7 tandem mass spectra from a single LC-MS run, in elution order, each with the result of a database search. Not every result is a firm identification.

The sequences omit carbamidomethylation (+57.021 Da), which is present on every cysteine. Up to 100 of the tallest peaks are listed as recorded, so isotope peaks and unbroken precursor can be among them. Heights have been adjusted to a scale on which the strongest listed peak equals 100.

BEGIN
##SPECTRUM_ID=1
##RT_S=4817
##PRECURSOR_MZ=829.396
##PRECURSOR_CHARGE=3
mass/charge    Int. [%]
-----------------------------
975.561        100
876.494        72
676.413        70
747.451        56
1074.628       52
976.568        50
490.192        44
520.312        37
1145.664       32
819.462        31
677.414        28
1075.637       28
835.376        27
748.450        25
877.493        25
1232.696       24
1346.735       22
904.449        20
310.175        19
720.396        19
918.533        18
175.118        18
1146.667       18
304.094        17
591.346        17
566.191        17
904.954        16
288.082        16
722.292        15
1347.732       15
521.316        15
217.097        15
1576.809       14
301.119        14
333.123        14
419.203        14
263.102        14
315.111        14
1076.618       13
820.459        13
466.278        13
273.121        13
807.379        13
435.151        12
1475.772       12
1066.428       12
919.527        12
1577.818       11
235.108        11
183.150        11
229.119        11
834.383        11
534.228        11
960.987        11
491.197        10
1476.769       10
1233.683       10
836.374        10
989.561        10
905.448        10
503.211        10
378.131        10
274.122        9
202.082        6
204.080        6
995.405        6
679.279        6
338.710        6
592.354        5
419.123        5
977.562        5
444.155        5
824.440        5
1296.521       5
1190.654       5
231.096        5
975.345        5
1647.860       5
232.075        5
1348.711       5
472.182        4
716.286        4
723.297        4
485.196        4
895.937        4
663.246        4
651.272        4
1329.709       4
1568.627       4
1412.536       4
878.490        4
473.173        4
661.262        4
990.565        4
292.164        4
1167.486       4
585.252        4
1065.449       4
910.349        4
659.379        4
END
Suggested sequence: unknown

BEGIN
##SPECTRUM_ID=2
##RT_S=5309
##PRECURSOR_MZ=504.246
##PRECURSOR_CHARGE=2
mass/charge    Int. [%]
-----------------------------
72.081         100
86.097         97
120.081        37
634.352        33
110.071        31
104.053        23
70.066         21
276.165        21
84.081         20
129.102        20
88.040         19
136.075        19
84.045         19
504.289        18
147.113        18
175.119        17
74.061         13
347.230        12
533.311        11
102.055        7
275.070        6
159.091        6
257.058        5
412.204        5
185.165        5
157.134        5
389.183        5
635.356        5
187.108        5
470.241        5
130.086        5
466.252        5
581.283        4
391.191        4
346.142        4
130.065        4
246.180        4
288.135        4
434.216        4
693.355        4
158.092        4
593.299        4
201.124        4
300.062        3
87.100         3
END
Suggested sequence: no confident match

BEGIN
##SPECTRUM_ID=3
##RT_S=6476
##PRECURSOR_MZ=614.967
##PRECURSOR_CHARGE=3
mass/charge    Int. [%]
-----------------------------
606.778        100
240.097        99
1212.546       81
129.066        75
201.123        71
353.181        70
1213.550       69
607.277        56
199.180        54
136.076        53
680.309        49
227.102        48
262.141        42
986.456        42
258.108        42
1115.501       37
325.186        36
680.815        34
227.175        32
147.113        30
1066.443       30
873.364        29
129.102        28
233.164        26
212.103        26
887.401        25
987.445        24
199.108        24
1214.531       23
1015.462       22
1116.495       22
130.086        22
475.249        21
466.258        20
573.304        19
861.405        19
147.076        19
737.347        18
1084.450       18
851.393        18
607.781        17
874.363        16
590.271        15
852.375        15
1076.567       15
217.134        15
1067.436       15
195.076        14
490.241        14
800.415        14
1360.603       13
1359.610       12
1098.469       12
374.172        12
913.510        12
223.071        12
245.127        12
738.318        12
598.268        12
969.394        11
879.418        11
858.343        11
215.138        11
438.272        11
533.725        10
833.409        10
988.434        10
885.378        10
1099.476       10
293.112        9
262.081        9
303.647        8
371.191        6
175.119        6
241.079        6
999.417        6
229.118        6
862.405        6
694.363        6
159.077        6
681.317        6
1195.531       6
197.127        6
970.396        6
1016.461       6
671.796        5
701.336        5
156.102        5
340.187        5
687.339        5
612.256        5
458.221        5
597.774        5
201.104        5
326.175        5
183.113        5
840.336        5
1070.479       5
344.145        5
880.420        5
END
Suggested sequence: no reliable match

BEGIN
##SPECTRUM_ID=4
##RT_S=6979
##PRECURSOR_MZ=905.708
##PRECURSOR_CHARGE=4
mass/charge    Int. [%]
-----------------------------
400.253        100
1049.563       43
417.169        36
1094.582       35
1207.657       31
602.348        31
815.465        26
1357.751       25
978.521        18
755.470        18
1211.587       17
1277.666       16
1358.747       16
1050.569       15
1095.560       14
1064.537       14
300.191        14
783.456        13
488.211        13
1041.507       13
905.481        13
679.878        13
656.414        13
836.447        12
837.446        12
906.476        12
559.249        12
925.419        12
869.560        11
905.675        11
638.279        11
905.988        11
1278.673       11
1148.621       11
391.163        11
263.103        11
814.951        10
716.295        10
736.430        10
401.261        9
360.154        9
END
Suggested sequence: no reliable match

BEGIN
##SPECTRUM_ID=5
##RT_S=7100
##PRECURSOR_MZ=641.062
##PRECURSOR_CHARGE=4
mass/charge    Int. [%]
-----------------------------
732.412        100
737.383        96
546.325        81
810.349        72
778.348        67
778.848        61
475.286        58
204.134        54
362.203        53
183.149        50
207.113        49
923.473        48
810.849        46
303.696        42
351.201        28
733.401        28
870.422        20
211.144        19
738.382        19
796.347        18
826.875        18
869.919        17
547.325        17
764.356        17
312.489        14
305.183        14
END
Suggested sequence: no confident match

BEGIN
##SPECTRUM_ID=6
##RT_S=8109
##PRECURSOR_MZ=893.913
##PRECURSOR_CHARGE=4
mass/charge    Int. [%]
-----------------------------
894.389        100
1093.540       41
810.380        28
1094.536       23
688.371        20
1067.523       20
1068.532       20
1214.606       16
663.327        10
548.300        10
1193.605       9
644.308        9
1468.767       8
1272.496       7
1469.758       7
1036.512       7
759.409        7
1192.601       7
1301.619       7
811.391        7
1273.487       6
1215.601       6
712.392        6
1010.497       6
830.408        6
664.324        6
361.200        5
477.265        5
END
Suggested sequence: unknown

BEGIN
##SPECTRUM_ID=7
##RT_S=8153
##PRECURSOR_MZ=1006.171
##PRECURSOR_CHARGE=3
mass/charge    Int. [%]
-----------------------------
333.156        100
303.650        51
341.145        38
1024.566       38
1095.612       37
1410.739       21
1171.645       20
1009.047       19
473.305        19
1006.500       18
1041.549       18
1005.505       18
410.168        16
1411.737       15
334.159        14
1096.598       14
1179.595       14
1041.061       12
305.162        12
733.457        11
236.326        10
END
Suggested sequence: no confident match

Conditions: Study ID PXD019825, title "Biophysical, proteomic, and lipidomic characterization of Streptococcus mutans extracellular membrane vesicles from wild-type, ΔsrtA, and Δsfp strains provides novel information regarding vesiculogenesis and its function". Material from Streptococcus mutans serotype C was analysed. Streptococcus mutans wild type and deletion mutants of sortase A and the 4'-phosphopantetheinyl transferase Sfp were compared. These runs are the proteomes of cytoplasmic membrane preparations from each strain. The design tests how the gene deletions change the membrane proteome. Recorded for this sample: material: cytoplasmic membrane; medium: Terleckyj defined medium; genotype: srtA deletion. The enzyme used for digestion was trypsin. Acquired on Q Exactive HF.